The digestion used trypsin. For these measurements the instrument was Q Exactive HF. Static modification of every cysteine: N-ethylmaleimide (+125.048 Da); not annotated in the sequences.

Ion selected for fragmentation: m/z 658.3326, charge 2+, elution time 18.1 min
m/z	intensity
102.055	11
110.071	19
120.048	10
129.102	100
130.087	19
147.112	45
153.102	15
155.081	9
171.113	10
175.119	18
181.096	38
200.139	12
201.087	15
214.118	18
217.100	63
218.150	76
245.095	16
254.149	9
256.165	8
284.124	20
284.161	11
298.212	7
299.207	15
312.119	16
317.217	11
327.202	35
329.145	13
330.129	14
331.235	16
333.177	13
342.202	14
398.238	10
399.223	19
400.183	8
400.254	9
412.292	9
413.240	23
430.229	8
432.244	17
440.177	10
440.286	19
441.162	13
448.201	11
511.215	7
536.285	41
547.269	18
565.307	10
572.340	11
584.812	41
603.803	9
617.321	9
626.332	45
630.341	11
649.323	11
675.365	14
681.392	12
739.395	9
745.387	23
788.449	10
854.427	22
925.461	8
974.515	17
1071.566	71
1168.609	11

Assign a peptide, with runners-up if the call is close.
M(+15.99)PPGEIKVDDAK
Estimated probability: 99%

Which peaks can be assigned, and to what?
y1 = 147.112, y2 = 218.150, y3 = 333.177, y4 = 448.201, y5 = 547.269, y6 = 675.365, y7 = 788.449, y9 = 974.515, y10 = 1071.566, y10(2+) = 536.285, y11 = 1168.609, y11(2+) = 584.812, b2 = 245.095, y1-H2O = 129.102, y1-NH3 = 130.087, y2-H2O = 200.139, b2-CH4SO = 181.096, a1 = 120.048, a2 = 217.100, p-CH4SO(2+) = 626.332, p-H2O(2+) = 649.323, internal-PGE = 284.124, internal-VDD = 330.129, immonium E = 102.055

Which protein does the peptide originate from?
NADH dehydrogenase [ubiquinone] iron-sulfur protein 2, mitochondrial (Ndufs2, Q641Y2), residues 351 to 362.

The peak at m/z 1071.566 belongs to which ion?
The signal at m/z 1071.566 is annotated y10: the last 10 residues (PGEIKVDDAK), charge 1+.

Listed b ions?
b2.